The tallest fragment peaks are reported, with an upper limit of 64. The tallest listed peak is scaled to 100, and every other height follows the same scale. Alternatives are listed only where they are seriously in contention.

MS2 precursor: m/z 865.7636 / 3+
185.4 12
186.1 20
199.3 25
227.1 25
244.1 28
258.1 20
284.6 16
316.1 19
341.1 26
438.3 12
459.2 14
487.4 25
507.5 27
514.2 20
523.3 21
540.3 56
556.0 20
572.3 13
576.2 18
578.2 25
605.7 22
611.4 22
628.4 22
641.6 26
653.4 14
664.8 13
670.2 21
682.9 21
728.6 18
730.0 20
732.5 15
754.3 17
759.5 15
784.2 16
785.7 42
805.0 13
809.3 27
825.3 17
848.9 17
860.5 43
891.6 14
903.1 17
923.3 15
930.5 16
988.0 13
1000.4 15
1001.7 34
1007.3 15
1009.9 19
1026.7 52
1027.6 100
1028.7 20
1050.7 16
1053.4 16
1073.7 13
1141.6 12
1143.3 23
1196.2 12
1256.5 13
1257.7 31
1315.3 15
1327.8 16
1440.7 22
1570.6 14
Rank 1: KEDRFDVHQLAN[Deamidated]DPYLLPHMR
Reliability: 0.98
Calculated mass: 2594.2700 Da | Mass error: -0.4 ppm | Share of listed intensity explained: 30% | Cleavages seen: 10 of 20 | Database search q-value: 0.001
Interpreted peaks:
185.4 12 unassigned
186.1 20 unassigned
199.3 25 unassigned
227.1 25 unassigned
244.1 28 unassigned
258.1 20 b(2)
284.6 16 unassigned
316.1 19 unassigned
341.1 26 unassigned
438.3 12 unassigned
459.2 14 unassigned
487.4 25 unassigned
507.5 27 unassigned
514.2 20 b(8)++ or y(8)++
523.3 21 y(4)-NH3
540.3 56 y(4)
556.0 20 unassigned
572.3 13 unassigned
576.2 18 unassigned
578.2 25 unassigned
605.7 22 unassigned
611.4 22 unassigned
628.4 22 unassigned
641.6 26 unassigned
653.4 14 y(5)
664.8 13 y(11)++
670.2 21 unassigned
682.9 21 unassigned
728.6 18 unassigned
730.0 20 unassigned
732.5 15 unassigned
754.3 17 unassigned
759.5 15 unassigned
784.2 16 unassigned
785.7 42 b(13)++
805.0 13 unassigned
809.3 27 unassigned
825.3 17 unassigned
848.9 17 unassigned
860.5 43 unassigned
891.6 14 unassigned
903.1 17 y(15)++
923.3 15 unassigned
930.5 16 unassigned
988.0 13 unassigned
1000.4 15 unassigned
1001.7 34 unassigned
1007.3 15 unassigned
1009.9 19 unassigned
1026.7 52 y(8)
1027.6 100 b(8)
1028.7 20 unassigned
1050.7 16 unassigned
1053.4 16 unassigned
1073.7 13 unassigned
1141.6 12 y(9)
1143.3 23 unassigned
1196.2 12 unassigned
1256.5 13 y(10)
1257.7 31 unassigned
1315.3 15 unassigned
1327.8 16 y(11)
1440.7 22 y(12)
1570.6 14 unassigned

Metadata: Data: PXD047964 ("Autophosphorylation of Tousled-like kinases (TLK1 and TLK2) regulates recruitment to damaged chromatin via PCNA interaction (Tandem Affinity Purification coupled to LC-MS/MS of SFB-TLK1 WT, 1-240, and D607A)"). The sample was prepared from Homo sapiens. The sample: strain: HEK293T; material: cells; treatment: tandem affinity purification with SFB-TLK1 bait; extract: streptavidin and S-protein affinity purified complexes. For digestion, trypsin was used. Instrument of acquisition: Orbitrap Fusion Lumos. MS2 resolution: low (0.5 m/z tolerance).